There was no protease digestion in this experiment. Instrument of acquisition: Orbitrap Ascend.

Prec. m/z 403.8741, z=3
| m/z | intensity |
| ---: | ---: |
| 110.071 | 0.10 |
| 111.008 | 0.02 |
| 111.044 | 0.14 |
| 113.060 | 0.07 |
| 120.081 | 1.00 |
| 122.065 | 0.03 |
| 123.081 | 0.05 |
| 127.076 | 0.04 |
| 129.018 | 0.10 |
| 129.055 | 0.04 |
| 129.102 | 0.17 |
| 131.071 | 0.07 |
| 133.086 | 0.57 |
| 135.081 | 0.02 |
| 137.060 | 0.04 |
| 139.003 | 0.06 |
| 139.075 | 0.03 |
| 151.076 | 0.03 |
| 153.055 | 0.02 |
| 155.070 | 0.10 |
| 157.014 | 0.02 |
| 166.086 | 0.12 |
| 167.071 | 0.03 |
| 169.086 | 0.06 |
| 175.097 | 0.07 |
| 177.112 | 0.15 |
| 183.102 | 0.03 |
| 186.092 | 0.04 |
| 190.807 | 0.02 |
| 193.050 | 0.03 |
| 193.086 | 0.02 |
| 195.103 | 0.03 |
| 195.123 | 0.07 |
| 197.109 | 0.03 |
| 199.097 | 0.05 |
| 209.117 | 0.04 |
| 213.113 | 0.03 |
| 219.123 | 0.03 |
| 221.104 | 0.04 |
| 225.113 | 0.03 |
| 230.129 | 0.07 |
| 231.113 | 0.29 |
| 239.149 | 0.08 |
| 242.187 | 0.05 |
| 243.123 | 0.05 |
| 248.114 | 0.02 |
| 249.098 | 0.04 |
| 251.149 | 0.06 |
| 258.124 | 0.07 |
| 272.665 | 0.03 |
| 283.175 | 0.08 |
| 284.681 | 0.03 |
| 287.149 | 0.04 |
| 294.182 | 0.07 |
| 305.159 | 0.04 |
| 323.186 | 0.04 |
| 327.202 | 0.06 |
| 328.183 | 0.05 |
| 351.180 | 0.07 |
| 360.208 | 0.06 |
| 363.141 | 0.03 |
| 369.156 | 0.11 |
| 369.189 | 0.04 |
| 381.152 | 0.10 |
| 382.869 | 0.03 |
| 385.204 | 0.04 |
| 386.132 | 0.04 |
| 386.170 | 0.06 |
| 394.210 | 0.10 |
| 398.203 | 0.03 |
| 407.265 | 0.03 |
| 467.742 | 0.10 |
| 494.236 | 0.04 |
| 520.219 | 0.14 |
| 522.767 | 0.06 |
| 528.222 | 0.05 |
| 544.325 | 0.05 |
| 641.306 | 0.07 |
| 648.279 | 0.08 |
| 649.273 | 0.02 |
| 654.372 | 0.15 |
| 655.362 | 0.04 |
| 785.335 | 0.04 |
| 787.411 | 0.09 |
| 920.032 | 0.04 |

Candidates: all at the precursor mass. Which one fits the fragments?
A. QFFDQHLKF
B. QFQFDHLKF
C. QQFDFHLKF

QFFDQHLKF, listed as A. The counts of b and y ions that match are 9 for A, 7 for B and 6 for C.

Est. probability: 99%
Labelled peaks: {"166.086": "y1", "294.182": "y2", "407.265": "y3", "544.325": "y4", "272.665": "y4(2+)", "787.411": "y6", "394.210": "y6(2+)", "467.742": "y7(2+)", "522.767": "b8(2+)", "655.362": "y5-17", "328.183": "y5-17(2+)", "385.204": "y6-18(2+)", "258.124": "b2-18", "520.219": "b4-18", "648.279": "b5-18", "785.335": "b6-18", "381.152": "DQH internal", "494.236": "DQHL internal", "528.222": "FDQH internal", "110.071": "imm. H", "120.081": "imm. F"}